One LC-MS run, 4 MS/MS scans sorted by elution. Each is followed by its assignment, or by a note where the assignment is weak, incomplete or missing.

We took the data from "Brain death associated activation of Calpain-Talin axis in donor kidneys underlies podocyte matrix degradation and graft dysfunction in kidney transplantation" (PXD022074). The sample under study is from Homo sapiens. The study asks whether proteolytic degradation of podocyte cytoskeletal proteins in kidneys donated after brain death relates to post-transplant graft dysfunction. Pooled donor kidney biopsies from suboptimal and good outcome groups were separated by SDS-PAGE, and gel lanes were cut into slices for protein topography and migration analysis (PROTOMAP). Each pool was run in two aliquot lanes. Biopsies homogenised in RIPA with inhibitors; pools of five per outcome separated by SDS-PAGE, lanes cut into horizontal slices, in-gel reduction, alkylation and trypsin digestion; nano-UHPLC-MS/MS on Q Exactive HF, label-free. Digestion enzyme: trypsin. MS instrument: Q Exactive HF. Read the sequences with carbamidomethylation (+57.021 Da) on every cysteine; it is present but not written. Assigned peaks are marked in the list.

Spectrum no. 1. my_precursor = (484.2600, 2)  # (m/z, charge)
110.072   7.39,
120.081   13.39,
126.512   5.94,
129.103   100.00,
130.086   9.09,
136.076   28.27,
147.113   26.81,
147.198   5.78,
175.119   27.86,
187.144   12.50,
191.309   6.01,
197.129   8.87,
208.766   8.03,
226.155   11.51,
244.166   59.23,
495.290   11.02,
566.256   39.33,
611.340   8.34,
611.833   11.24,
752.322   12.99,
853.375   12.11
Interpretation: not identified

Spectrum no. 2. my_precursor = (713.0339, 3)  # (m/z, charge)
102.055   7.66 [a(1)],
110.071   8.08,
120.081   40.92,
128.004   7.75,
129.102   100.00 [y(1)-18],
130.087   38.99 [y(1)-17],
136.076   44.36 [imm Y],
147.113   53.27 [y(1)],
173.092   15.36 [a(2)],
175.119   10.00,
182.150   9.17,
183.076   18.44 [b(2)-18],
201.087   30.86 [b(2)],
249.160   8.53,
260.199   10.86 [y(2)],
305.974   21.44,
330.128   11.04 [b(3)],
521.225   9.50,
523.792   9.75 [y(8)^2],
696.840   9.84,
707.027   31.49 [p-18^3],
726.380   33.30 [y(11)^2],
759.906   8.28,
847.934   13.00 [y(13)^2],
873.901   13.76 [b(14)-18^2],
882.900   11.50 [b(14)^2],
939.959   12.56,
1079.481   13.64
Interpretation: EAELDKYLECRVEEIIK (confidence 99%)
Cleavages seen: 8 of 16
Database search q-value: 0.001

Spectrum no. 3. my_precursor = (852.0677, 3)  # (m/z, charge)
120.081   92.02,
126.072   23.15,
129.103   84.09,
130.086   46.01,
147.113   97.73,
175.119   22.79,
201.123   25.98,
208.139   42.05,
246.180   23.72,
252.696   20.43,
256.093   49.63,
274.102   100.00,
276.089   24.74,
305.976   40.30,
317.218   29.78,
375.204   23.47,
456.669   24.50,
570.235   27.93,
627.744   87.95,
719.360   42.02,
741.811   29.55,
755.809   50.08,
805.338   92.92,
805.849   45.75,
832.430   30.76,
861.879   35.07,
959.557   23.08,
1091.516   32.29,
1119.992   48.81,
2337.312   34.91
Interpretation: unassigned

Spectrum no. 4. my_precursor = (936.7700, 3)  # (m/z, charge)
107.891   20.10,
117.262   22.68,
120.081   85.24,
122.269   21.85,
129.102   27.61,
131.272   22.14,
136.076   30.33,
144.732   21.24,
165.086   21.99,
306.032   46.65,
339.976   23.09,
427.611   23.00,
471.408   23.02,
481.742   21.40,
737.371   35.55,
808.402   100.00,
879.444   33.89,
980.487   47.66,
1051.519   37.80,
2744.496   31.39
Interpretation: no reliable match